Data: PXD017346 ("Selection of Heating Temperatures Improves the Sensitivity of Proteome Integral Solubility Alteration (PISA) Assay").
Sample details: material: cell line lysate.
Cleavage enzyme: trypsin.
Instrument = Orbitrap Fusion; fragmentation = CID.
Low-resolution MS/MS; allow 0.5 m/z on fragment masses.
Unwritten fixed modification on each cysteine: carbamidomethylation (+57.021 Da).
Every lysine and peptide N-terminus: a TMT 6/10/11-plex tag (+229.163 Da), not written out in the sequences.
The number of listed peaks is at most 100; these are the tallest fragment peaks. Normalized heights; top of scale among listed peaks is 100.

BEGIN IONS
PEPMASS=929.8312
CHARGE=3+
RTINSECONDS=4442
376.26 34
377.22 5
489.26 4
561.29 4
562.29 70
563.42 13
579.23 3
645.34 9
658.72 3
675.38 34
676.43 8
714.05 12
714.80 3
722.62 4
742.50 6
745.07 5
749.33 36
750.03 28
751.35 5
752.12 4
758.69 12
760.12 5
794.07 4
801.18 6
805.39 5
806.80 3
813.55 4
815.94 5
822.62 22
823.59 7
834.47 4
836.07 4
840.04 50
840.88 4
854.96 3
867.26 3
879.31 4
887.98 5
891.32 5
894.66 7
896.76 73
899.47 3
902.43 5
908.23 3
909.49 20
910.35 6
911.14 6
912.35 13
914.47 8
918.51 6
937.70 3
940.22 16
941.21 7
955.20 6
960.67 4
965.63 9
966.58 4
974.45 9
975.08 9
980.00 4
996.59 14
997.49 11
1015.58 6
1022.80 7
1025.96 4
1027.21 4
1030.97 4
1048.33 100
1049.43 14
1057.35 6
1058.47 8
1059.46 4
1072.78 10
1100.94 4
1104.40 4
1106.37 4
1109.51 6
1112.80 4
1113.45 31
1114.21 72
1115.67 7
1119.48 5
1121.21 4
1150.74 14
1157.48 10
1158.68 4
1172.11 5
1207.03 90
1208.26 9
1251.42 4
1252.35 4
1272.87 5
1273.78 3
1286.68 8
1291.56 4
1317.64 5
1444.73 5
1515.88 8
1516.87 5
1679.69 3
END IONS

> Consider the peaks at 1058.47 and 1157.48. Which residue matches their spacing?
Delta = 99.01; match: valine (V) (residue mass 99.07).

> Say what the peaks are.
y1 +K (376.26) | y2 +W (562.29) | y3 +L (675.38) | y4 +F (822.62) | y5 +S (909.49) | y6 +S (996.59) | y7 +L (1109.51) | y11²⁺ (751.35) | y12²⁺ +E (815.94) | b6 (813.55) | b8 +NM (1058.47) | b9 +V (1157.48) | b10 +E (1286.68) | b13²⁺ +GTA (758.69) | b14²⁺ +Y (840.04) | b15²⁺ +L (896.76) | b16²⁺ +S (940.22) | b19²⁺ +SFL (1113.45) | b20²⁺ +W (1207.03) | y4-NH3 (805.39) | b13-H2O²⁺ (749.33) | b17-H2O²⁺ (974.45) | a7 (899.47) | b12-H2O²⁺ or y10-H2O²⁺ (714.05) | y1 isotope (377.22) | y2 isotope (563.42) | y3 isotope (676.43) | y4 isotope (823.59) | y5 isotope (910.35) | y6 isotope (997.49) | b8 isotope (1059.46) | b9 isotope (1158.68)

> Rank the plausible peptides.
GQVIDANMVEGTAYLSSFLWK [99%]

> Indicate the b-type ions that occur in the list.
b6, b8, b9, b10, b13, b14, b15, b16, b19 and b20.

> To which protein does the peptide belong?
Alpha-methylacyl-CoA racemase (AMACR, Q9UHK6), residues 177 to 197.

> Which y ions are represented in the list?
y1, y2, y3, y4, y5, y6, y7, y11 and y12.

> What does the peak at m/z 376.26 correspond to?
m/z 376.26 = y1; the last residue (K), charge 1+.